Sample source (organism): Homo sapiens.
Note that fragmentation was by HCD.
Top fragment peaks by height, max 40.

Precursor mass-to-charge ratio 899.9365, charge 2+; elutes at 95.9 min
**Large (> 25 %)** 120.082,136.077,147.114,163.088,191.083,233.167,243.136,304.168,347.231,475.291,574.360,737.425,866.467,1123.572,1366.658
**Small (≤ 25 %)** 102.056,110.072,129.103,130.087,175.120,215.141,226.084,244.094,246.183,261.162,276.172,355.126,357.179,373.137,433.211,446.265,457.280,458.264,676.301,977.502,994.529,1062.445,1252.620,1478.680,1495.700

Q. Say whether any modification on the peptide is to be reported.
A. Yes (carbamylation on the N-terminus).

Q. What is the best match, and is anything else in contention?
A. (+43.01)-FIENEEQEYVQTVK
Conf.: 0.99
Other possibilities: nothing close

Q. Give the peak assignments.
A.
191.083,b1
163.088,a1
120.082,immonium F
304.168,b2
475.291,y4
1123.572,y9
147.114,y1
347.231,y3
1366.658,y11
574.360,y5
737.425,y6
136.077,immonium Y
866.467,y7
243.136,IE internal
244.094,EN internal
994.529,y8
1495.700,y12
130.087,y1-NH3
129.103,y1-H2O
458.264,y4-NH3
1252.620,y10
357.179,IEN internal
1478.680,y12-NH3
676.301,b5
215.141,IE-CO internal
102.056,immonium E
433.211,b3
373.137,ENE internal
226.084,EN-H2O internal
457.280,y4-H2O
246.183,y2
355.126,ENE-H2O internal
977.502,y8-NH3
276.172,a2
1062.445,b8